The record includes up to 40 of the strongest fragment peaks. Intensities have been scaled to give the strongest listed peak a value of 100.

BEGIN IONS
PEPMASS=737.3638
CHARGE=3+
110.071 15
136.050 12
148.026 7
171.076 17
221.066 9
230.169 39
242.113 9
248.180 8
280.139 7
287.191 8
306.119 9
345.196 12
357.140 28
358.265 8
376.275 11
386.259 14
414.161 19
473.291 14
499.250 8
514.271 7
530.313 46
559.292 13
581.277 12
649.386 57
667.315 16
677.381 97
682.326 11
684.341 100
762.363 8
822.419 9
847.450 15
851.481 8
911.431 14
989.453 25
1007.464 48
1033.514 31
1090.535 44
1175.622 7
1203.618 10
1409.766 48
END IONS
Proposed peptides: none found

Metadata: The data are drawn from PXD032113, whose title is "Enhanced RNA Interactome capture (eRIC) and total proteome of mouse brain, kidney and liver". The sample is from Mus musculus. Sample details: strain: C57BL/6J; genotype: wild type. Digestion: trypsin. These spectra were measured on Orbitrap Fusion Lumos.